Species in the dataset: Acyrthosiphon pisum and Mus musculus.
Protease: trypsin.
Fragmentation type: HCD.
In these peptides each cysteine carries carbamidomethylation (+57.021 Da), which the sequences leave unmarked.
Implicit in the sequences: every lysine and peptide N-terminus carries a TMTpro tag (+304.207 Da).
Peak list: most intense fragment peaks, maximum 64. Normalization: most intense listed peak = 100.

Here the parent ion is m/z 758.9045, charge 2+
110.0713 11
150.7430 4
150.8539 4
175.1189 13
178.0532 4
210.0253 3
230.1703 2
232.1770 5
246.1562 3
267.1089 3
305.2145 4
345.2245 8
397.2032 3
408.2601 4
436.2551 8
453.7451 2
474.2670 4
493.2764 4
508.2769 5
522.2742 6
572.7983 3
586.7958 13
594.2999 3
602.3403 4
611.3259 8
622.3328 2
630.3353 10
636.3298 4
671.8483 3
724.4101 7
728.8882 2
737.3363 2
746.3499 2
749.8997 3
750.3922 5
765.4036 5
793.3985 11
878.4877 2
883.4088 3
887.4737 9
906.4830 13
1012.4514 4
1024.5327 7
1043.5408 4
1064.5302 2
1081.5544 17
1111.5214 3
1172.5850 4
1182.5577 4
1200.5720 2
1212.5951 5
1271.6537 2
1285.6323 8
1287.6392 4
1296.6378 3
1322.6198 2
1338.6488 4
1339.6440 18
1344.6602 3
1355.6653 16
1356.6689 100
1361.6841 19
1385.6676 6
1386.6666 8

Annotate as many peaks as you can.
175.1189: y1 | 246.1562: y2 | 345.2245: y3 | 474.2670: y4 | 611.3259: y5 | 724.4101: y6 | 887.4737: y7 | 1024.5327: y8 | 1081.5544: y9 | 436.2551: b1 | 493.2764: b2 | 630.3353: b3 | 793.3985: b4 | 906.4830: b5 | 453.7451: b5²⁺ | 1043.5408: b6 | 522.2742: b6²⁺ | 1172.5850: b7 | 586.7958: b7²⁺ | 1271.6537: b8 | 636.3298: b8²⁺ | 671.8483: b9²⁺ | 594.2999: y5-NH3 | 1064.5302: y9-NH3 | 408.2601: a1 | 602.3403: a3 | 765.4036: a4 | 878.4877: a5 | 749.8997: parent-H2O²⁺ | 750.3922: parent-NH3²⁺ | 267.1089: internal HE | 110.0713: imm H | 305.2145: whole tag

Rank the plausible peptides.
MGHYLHEVAR
Estimated probability: 99%
Close rivals: nothing close

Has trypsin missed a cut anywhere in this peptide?
None.